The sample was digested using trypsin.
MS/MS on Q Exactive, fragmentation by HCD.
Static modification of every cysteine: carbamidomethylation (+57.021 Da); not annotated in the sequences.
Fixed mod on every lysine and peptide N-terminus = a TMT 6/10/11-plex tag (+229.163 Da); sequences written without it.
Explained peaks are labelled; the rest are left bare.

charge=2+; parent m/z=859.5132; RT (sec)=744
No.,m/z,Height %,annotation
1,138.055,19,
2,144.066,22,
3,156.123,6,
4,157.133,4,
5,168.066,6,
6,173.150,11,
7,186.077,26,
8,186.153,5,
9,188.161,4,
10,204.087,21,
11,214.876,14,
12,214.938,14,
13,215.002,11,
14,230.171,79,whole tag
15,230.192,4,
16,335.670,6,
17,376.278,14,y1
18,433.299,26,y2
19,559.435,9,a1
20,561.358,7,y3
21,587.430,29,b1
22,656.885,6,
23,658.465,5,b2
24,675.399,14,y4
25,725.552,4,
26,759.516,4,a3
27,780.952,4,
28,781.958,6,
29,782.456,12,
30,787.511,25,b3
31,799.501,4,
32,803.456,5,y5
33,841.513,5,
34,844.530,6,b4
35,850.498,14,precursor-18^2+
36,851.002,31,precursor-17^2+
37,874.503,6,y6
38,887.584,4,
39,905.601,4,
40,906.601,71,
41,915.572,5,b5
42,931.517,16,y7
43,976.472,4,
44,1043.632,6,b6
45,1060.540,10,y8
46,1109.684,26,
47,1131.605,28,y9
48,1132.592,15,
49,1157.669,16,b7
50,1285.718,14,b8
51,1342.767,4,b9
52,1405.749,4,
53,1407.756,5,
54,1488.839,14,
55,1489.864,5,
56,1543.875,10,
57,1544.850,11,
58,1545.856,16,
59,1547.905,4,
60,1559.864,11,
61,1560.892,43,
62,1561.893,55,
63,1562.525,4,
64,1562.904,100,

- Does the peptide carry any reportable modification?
  Nope.

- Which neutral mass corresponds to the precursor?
  M = (m/z − 1.00728) × 2 = 1717.012 Da.

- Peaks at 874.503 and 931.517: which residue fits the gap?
  The distance between the peaks is 57.014, which fits the residue mass of glycine (G), 57.021.

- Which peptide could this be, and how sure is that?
  - KAEGAQNQGK [high]